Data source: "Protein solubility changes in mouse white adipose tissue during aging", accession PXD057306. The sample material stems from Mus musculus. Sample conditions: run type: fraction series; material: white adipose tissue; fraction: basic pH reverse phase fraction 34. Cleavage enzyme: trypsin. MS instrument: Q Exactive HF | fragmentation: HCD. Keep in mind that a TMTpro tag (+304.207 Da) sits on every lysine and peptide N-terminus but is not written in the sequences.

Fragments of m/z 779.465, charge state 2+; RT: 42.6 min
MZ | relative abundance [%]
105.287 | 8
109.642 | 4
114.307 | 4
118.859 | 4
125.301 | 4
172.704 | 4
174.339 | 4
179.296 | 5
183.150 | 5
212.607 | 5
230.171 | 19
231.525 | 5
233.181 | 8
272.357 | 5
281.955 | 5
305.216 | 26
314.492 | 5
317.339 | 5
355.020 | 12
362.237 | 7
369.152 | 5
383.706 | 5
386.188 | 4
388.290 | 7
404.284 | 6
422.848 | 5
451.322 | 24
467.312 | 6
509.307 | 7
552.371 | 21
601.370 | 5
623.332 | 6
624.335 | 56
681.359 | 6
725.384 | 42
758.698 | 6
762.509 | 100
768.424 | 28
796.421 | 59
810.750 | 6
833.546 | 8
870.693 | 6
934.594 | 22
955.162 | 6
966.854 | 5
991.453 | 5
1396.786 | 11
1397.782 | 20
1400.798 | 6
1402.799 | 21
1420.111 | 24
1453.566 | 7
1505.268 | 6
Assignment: GFDTAPLTK
Probability: 99%
PTMs: only the fixed ones
Elemental formula: C59[13C]14H118N12[15N]4O20
Source protein: Rho guanine nucleotide exchange factor 6 (Arhgef6, Q8K4I3)
Species: Mus musculus
Neutral mass: 1556.915 Da
Order not fixed by the main ion series: P6-L7
Interpreted peaks: 451.322 y1 | 552.371 y2 | 762.509 y4 | 833.546 y5 | 934.594 y6 | 362.237 b1 | 509.307 b2 | 624.335 b3 | 725.384 b4 | 796.421 b5 | 768.424 a5 | 305.216 whole tag